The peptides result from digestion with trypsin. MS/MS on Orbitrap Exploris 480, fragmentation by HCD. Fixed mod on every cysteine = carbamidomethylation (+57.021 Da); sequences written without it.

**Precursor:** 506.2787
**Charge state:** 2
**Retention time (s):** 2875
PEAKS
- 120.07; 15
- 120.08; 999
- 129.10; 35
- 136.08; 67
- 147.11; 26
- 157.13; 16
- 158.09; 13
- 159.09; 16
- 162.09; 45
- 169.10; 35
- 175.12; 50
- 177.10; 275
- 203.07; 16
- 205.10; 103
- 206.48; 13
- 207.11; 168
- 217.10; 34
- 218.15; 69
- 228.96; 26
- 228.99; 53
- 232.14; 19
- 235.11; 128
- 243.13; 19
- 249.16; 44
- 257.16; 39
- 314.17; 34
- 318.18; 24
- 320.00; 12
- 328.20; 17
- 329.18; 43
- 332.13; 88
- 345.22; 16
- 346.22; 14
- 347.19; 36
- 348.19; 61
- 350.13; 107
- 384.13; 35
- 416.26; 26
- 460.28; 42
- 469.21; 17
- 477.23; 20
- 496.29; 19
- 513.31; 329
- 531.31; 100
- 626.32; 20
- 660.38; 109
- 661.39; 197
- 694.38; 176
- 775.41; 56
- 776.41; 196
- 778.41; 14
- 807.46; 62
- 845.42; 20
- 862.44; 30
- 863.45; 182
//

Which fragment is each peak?
147.11 = y1 +K, 218.15 = y2 +A, 347.19 = y3 +E, 460.28 = y4 +I, 531.31 = y5 +A, 694.38 = y6 +Y, 807.46 = y7 +L, 205.10 = b2 +GF, 318.18 = b3 +L, 129.10 = y1-H2O, 329.18 = y3-H2O, 776.41 = b7-H2O, 177.10 = a2, 207.11 = int YA-CO, 235.11 = int YA, 243.13 = int IE, 314.17 = int AIE, 348.19 = int LYA, 477.23 = int YAIE, 120.08 = immonium F, 136.08 = immonium Y

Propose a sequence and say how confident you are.
GFLYAIEAK
Probability: 99%

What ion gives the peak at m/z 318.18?
mz=318.18; ion=b3; description=the first 3 residues (GFL), charge 1+

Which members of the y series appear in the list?
y1, y2, y3, y4, y5, y6 and y7.